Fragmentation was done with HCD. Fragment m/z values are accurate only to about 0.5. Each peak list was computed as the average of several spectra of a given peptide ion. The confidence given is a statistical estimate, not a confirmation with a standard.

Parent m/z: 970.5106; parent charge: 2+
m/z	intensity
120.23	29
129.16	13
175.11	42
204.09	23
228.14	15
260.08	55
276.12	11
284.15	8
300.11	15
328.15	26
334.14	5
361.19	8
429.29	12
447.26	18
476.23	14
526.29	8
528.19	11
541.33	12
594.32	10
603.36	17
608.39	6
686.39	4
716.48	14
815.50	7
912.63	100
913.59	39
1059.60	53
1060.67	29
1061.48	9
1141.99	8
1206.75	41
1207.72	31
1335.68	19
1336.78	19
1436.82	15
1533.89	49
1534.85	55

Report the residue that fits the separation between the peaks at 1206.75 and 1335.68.
Observed difference: 128.93. Matching residue: glutamate (E). Residue mass: 129.04.

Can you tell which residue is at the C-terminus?
Arginine, written R.

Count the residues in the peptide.
17 residues.

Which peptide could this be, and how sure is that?
AMGFPTEFFPVLFAIPR
Est. probability: 99%

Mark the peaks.
120.23 (imm(F)), 175.11 (y1 or a2), 260.08 (b3), 476.23 (a5), 603.36 (y5), 716.48 (y6), 815.50 (y7), 912.63 (y8), 913.59 (y8 M+1), 1059.60 (y9), 1060.67 (y9 M+1), 1206.75 (y10), 1207.72 (y10 M+1), 1335.68 (y11), 1336.78 (y11 M+1), 1436.82 (y12), 1533.89 (y13), 1534.85 (y13 M+1)